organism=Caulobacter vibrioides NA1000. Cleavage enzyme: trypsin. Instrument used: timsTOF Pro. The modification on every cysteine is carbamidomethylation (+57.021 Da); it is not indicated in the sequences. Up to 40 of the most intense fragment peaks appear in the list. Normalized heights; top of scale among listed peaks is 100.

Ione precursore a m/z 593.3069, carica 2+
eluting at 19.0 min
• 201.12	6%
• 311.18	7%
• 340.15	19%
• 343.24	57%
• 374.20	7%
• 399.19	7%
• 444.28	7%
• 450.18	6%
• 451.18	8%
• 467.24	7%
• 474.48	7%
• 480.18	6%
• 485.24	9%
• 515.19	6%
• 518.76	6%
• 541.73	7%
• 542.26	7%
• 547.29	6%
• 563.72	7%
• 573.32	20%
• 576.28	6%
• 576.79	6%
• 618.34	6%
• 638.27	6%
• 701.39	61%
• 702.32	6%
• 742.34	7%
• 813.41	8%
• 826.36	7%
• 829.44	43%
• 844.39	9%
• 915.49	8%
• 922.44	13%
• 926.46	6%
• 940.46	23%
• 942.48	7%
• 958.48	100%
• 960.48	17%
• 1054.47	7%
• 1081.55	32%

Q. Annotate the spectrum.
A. y9 958.48; y7 701.39; y3 343.24; y8 829.44; y9-H2O 940.46; y5 573.32; b3-NH3 340.15; b9-H2O 922.44; b4 485.24; b5 542.26; AETP internal 399.19; b8-NH3 826.36; y4 444.28; b7 742.34

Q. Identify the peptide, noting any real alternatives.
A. NIEQGAETPVK
How sure: 99%
Also possible: none found

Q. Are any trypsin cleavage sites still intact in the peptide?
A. No missed cleavages.